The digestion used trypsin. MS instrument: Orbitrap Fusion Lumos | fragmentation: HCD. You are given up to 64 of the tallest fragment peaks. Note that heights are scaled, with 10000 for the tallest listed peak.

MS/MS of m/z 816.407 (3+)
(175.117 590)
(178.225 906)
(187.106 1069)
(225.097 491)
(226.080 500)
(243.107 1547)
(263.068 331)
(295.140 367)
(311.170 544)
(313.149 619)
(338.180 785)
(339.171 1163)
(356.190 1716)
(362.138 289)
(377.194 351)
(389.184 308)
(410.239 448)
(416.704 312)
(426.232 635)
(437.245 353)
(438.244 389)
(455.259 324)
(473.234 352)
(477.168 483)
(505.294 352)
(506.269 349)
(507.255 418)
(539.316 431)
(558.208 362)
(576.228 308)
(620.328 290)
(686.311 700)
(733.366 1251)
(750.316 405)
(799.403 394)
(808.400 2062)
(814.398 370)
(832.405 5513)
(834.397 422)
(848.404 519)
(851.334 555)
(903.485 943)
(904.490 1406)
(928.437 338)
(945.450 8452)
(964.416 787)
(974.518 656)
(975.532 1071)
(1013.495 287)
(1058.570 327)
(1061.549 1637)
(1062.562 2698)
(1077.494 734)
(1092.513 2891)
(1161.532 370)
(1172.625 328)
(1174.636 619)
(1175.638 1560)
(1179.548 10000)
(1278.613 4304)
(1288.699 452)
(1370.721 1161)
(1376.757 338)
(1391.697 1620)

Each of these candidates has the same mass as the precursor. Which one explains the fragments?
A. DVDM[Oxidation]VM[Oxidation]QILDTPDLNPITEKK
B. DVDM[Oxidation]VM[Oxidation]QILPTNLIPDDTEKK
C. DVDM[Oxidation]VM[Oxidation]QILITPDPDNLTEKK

B, peptide DVDM[Oxidation]VM[Oxidation]QILPTNLIPDDTEKK.

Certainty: high
Explained peaks: 187.106 a2+; 416.704 y7++; 477.168 b4+; 505.294 y4+; 576.228 b5+; 620.328 y5+; 814.398 y7-H2O+; 832.405 y7+; 851.334 b7+; 964.416 b8+; 1013.495 b9-CH4SO+; 1058.570 y9+; 1077.494 b9+; 1172.625 y10+; 1370.721 y12+
Looks chimeric with: QNLVSFPDNLEAMR, charge 2, m/z 817.40; its peaks: 243.107 b2+; 356.190 b3+; 377.194 y3+; 455.259 b4+; 733.366 y6+; 945.450 y8+; 1092.513 y9+; 1179.548 y10+; 1278.613 y11+; 1391.697 y12+